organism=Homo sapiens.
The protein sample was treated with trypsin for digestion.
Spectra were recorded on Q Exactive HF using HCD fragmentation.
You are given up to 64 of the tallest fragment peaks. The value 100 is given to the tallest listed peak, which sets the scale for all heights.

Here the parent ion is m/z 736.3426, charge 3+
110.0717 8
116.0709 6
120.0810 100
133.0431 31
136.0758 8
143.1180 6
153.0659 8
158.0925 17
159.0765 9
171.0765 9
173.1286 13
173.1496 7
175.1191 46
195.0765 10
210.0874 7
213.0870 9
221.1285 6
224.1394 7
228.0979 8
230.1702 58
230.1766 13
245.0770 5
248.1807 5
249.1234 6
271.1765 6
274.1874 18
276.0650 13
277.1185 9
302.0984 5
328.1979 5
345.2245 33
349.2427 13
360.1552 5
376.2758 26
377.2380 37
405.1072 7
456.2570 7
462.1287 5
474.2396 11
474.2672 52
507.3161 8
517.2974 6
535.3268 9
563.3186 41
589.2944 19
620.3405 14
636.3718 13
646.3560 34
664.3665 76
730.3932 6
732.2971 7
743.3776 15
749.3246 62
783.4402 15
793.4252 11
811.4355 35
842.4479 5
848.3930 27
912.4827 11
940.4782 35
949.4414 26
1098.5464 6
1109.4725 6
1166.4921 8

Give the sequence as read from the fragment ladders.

The precursor is at m/z 736.3426, its charge is 3+, and its neutral mass is 2206.006 Da.

y series, C-terminal end first, starting from the mass of water plus a proton (19.018):
y1 175.1191: +156.1013 = R
y3 345.2245: +170.1054 = a mass that would fit A + V, or G + L/I
y4 474.2672: +129.0427 = E
y5 589.2944: +115.0272 = D
y6 749.3246: +160.0302 = C(+57.02)
y7 848.3930: +99.0684 = V
y8 949.4414: +101.0484 = T
y9 1109.4725: +160.0311 = C(+57.02)
y10 1166.4921: +57.0196 = G
From the last y ion up to MH+: 1040.52 = an unresolved gap

b ladder, read from the N-terminal end, beginning with a proton (1.007):
b1 377.2380: +376.2307 = F with the terminal +229.16
b2 563.3186: +186.0806 = W
b3 664.3665: +101.0479 = T
b4 811.4355: +147.0690 = F
b5 940.4782: +129.0427 = E
b7 1098.5464: +158.0682 = a mass that would fit A + S, or G + T

From b 940.4782, y 1166.4921 and the neutral mass: 101.05 = T

Combined: [+229.1629]-FWTFETGC[+57.0215]TVC[+57.0215]DE<170.1054>R. These steps give only the mass of each gap.

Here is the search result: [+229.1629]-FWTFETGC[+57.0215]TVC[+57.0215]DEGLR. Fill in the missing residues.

GL weighs 170.106, for the gap of 170.1054.
Total: 2206.003 Da calculated, 2206.006 Da from the precursor.

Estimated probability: 99%
Ion assignments: {"immonium F": 120.0810, "immonium C(cam)": 133.0431, "y1-NH3": 158.0925, "internal-TG": 159.0765, "y1": 175.1191, "internal-TF-CO": 221.1285, "cleaved tag": 230.1702, "internal-DE": 245.0770, "internal-TF": 249.1234, "y2-NH3": 271.1765, "internal-C[+57.0215]D": 276.0650, "internal-FE": 277.1185, "internal-DEG": 302.0984, "y3-NH3": 328.1979, "y3": 345.2245, "a1": 349.2427, "b1": 377.2380, "internal-C[+57.0215]DE": 405.1072, "y4-H2O": 456.2570, "internal-C[+57.0215]DEG": 462.1287, "y4": 474.2672, "a2": 535.3268, "b2": 563.3186, "y5": 589.2944, "a3": 636.3718, "b3-H2O": 646.3560, "b3": 664.3665, "y6-NH3": 732.2971, "y6": 749.3246, "a4": 783.4402, "b4-H2O": 793.4252, "b4": 811.4355, "y7": 848.3930, "a5": 912.4827, "b5": 940.4782, "y8": 949.4414, "b7": 1098.5464, "y9": 1109.4725, "y10": 1166.4921}